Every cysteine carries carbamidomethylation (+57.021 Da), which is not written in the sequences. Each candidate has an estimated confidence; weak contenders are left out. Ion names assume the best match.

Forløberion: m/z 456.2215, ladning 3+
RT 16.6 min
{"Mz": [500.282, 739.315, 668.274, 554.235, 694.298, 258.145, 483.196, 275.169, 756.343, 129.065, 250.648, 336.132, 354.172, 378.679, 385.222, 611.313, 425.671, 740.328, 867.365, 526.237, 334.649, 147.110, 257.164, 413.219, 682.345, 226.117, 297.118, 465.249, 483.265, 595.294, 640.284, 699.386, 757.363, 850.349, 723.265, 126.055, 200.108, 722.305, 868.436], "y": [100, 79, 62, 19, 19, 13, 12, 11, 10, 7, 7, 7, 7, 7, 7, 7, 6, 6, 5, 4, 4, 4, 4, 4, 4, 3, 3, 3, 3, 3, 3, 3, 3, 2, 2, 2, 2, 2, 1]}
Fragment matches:
  226.117 QP internal
  250.648 y4++
  258.145 y2-NH3
  275.169 y2
  334.649 b6++
  336.132 b3
  385.222 y3-H2O
  425.671 b8-NH3++
  483.196 b4
  483.265 y4-NH3
  500.282 y4
  526.237 a5
  554.235 b5
  611.313 y5-NH3
  640.284 a6
  668.274 b6
  682.345 y6-NH3
  699.386 y6
  739.315 b7
  850.349 b8-NH3
  867.365 b8
Ranking:
1. (-17.03)-QSHFANAQPQQK (prob. 99%)
Elemental formula: C59H87N19O19 | Theoretical neutral mass: 1365.6426 Da | Bond coverage: 7 of 11 | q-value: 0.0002 | Measured neutral mass: 1365.643 Da | Order not fixed by the main ion series: Q1-H3, P9-Q10, Q11-K12

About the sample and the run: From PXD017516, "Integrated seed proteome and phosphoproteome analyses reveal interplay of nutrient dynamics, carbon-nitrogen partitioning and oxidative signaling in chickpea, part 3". The analysed material came from Cicer arietinum. Sample details: material: seed; extract: TiO2 phosphopeptide enrichment. Protein digestion was performed with trypsin. Source instrument: TripleTOF 6600.